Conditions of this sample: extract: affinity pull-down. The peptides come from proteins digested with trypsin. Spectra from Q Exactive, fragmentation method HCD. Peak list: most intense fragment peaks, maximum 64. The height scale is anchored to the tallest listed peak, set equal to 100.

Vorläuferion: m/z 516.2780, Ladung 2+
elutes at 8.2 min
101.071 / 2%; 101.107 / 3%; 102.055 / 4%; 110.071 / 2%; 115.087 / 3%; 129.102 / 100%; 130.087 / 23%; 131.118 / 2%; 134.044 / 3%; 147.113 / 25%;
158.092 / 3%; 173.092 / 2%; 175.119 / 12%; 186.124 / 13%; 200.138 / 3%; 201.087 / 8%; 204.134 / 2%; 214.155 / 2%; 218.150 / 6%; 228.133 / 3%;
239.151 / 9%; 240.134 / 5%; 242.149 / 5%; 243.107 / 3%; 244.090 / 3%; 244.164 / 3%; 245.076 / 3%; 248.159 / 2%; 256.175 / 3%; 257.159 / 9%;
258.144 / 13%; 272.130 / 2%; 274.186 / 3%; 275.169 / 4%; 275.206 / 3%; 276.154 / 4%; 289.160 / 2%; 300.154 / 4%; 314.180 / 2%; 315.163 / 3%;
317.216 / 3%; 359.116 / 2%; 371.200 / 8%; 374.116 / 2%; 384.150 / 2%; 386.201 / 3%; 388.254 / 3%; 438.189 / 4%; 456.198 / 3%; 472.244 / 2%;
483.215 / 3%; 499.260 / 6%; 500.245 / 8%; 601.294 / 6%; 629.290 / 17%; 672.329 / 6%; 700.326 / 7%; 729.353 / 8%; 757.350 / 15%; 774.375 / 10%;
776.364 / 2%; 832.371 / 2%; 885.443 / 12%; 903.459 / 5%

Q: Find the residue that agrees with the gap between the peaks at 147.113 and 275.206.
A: Spacing 128.093 -> lysine (K), residue mass 128.095.

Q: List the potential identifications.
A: VRDEEAGKK
Match confidence: confident
Other contenders: none found

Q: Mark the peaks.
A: y1 = 147.11; y2 = 275.21; y7 = 776.36; b2 = 256.18; b3 = 371.20; b4 = 500.25; b5 = 629.29; b6 = 700.33; b7 = 757.35; b8 = 885.44; y1-H2O = 129.10; y1-NH3 = 130.09; y5-NH3++ = 258.14; b2-NH3 = 239.15; b4-NH3 = 483.22; a5 = 601.29; a6 = 672.33; a7 = 729.35; int AGK = 257.16; int DEE = 374.12; int EAGK = 386.20; imm. K = 101.11; imm. E = 102.06

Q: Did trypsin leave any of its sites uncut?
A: Yes; the enzyme missed 2, after R2 and K8.